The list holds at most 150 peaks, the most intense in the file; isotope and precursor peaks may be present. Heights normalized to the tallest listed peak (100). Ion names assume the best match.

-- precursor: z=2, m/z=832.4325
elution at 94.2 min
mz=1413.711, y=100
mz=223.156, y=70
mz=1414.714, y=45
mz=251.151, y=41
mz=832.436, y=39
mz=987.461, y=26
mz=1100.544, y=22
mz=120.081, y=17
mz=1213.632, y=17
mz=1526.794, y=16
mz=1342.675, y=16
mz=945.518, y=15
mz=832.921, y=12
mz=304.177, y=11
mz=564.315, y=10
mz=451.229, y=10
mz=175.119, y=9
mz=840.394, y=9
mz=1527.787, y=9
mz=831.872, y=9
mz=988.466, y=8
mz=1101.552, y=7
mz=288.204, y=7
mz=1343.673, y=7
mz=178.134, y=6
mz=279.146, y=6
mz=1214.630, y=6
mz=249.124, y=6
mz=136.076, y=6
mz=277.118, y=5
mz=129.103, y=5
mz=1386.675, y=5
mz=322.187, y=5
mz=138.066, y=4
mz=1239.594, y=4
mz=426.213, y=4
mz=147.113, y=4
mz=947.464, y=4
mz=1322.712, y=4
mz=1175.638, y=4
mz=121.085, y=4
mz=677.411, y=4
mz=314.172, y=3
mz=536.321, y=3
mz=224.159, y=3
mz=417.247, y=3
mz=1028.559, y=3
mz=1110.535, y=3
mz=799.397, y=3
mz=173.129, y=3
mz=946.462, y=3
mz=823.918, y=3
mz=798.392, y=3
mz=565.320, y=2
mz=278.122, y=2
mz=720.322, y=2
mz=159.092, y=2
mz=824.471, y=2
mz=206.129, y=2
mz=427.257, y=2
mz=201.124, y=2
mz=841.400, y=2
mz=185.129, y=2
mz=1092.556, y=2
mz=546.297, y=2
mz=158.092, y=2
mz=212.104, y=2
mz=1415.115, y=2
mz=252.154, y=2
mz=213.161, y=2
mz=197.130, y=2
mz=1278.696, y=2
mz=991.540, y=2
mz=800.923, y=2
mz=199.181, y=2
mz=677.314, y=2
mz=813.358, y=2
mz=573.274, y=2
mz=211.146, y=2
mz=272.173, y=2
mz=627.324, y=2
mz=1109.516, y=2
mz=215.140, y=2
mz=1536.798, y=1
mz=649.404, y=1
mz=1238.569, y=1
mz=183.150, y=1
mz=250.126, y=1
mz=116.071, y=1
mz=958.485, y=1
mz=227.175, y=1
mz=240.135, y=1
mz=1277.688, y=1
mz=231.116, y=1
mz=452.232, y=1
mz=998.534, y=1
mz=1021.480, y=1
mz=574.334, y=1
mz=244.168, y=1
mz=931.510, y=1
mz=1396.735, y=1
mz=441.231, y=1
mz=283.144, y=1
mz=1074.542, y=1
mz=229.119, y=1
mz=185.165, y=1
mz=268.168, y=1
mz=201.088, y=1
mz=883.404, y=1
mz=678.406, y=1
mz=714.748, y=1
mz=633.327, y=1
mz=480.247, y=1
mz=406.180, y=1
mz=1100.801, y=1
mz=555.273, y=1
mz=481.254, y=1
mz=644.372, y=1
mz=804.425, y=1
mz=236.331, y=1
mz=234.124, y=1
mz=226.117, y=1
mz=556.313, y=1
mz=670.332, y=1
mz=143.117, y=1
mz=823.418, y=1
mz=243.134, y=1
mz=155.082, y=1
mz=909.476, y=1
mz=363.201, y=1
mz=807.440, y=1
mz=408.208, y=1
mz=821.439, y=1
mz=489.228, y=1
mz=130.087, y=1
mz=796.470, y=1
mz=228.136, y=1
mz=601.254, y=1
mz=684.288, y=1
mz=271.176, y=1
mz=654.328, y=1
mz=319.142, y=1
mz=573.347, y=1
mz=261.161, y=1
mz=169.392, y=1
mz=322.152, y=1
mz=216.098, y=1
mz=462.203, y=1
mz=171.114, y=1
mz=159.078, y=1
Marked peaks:
ion	m/z
y1 +R	175.119
y2 +L	288.204
y3 +E	417.247
y6 +YME	840.394
y7 +F	987.461
y8 +I	1100.544
y9 +L	1213.632
y10 +E	1342.675
y11 +A	1413.711
y12 +I	1526.794
b2 +HI	251.151
b3 +A	322.187
b4 +E	451.229
b5 +L	564.315
b7 +IF	824.471
y1-NH3	158.092
y2-NH3	271.176
b3-H2O	304.177
a2	223.156
a5	536.321
a7	796.470
p-H2O^2+	823.418
p-NH3^2+	823.918
p^2+	832.436
internal IA	185.129
internal LI-CO	199.181
internal AE	201.088
internal EL-CO	215.140
internal LI	227.175
internal EL	243.134
internal IF	261.161
internal IAE	314.172
internal IAEL	427.257
immonium F	120.081
immonium Y	136.076
immonium F M+1	121.085
a2 M+1	224.159
b2 M+1	252.154
b4 M+1	452.232
b5 M+1	565.320
y6 M+1	841.400
y7 M+1	988.466
y8 M+1	1101.552
y9 M+1	1214.630
y10 M+1	1343.673
y11 M+1	1414.714
y12 M+1	1527.787
Proposed peptides:
1. HIAELIFYMEELR | very strong
Calculated monoisotopic mass: 1662.8440 Da | Mass error: +3.9 ppm | Backbone bonds with an ion: 10 of 12 | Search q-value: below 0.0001 | Source protein: Nck-associated protein 1 (NCKAP1, Q9Y2A7)

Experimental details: The sample was taken from Homo sapiens. The proteins underwent trypsin digestion. Peptides were fragmented with HCD and the spectra were recorded on Q Exactive HF.